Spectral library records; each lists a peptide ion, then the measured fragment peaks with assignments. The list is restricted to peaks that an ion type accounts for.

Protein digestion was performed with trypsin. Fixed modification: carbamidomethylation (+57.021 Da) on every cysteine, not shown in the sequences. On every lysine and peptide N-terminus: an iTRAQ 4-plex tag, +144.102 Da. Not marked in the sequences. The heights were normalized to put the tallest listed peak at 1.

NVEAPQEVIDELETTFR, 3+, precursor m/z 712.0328
(84.044 0.088) <imm. E-H2O>; (86.096 0.311) <imm. L/I>;
(101.071 0.029) <imm. Q>; (102.055 0.165) <imm. E>;
(120.081 0.035) <imm. F>; (158.093 0.029) <y1-NH3>;
(175.119 0.107) <y1>; (185.165 0.033) <int(VI-CO)>;
(201.124 0.048) <int(VE-CO)>; (213.159 0.013) <int(VI)>;
(215.139 0.015) <int(EL-CO)>; (217.081 0.013) <int(DE-CO)>;
(226.118 0.190) <int(PQ)>; (229.118 0.091) <int(VE)>;
(243.135 0.014) <int(EL)>; (245.076 0.087) <int(DE)>;
(258.108 0.039) <int(QE)>; (259.155 0.088) <b1>;
(305.160 0.052) <y2-NH3>; (322.187 0.065) <y2>;
(328.184 0.053) <int(VID)>; (330.227 0.045) <a2>;
(355.161 0.229) <int(PQE)>; (358.161 0.060) <int(IDE)>;
(358.224 0.091) <b2>; (423.234 0.072) <y3>;
(426.197 0.031) <int(EAPQ)>; (454.229 0.027) <int(PQEV)>;
(459.269 0.028) <a3>; (487.207 0.017) <int(DELE)>;
(487.265 0.279) <b3>; (506.268 0.027) <y4-H2O>;
(524.282 0.187) <y4>; (530.306 0.028) <a4>;
(558.302 1.000) <b4>; (635.314 0.036) <y5-H2O>;
(653.325 0.241) <y5>; (655.349 0.036) <b5>;
(755.413 0.013) <a6>; (766.408 0.203) <y6>;
(783.413 0.176) <b6>; (877.443 0.045) <y7-H2O>;
(884.460 0.014) <a7>; (895.448 0.163) <y7>;
(912.455 0.265) <b7>; (992.466 0.028) <y8-H2O>;
(1010.478 0.312) <y8>; (1123.564 0.155) <y9>
Confidence in the match: 0.99